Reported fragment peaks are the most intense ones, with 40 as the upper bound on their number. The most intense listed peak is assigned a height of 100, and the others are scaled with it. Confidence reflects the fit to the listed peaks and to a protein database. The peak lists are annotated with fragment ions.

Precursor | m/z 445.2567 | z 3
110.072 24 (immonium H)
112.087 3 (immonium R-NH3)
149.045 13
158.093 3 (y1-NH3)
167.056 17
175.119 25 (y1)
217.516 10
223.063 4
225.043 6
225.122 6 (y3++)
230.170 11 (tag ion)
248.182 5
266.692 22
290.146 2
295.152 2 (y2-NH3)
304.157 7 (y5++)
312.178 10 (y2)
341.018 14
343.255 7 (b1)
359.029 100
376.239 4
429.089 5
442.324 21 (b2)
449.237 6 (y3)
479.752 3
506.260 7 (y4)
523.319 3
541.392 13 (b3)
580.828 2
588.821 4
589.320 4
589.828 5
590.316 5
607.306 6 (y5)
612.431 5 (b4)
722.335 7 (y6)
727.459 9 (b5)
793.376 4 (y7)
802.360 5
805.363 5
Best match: [+229.1629]-LVVADTGHHR [confident]
Bond coverage: 9 of 9 | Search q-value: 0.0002 | Protein's organism: Rattus norvegicus | Order not shown by the fragments: none

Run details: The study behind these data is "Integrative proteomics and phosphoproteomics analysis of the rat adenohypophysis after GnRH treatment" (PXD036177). Sample: Rattus norvegicus. Sample conditions: material: adenohypophysis; multiplexed conditions: negative control and GnRH (gonadorelin) treated. The proteins underwent trypsin digestion. The mass spectrometer used was Q Exactive HF, with HCD as the fragmentation method.